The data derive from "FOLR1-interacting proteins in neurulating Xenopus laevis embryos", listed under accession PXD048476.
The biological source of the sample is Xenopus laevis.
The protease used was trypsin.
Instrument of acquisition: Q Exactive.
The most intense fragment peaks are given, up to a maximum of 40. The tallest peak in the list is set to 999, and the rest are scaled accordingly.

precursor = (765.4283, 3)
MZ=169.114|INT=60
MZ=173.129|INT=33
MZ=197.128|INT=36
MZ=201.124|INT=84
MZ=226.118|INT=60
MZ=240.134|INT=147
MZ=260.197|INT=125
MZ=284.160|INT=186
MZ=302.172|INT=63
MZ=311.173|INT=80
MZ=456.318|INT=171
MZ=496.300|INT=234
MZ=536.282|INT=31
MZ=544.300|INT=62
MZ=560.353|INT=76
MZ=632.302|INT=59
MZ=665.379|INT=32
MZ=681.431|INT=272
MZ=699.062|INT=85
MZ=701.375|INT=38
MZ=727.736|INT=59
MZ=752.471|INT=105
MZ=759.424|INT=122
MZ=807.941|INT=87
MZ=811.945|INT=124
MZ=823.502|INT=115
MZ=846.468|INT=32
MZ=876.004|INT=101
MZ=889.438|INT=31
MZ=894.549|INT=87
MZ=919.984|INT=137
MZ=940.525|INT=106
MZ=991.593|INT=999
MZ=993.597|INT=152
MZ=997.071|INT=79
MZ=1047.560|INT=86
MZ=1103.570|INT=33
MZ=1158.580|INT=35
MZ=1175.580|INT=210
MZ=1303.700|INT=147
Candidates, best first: {"LSTLEKSSNSQKPAAAPQPVIK": "near certain"}
Modifications: none
Molecular formula: C100H172N28O33
Calculated mass: 2293.2642 Da
Error: -0.5 ppm
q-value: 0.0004
Measured neutral mass: 2293.263 Da
Fragment annotation: 173.129 (a2), 197.128 (PV internal), 201.124 (b2), 226.118 (PQ internal), 240.134 (PAA internal), 260.197 (y2), 284.160 (b3-H2O), 302.172 (b3), 311.173 (PAAA internal), 456.318 (y4), 496.300 (y10++), 536.282 (PAAAPQ internal), 544.300 (b5), 560.353 (y11++), 681.431 (y6), 727.736 (y21+++), 752.471 (y7), 759.424 (b7), 811.945 (y16++), 823.502 (y8), 846.468 (b8), 876.004 (y17++), 894.549 (y9), 919.984 (b18++), 940.525 (y18++), 991.593 (y10), 997.071 (y19++), 1158.580 (b11-NH3), 1175.580 (b11), 1303.700 (b12)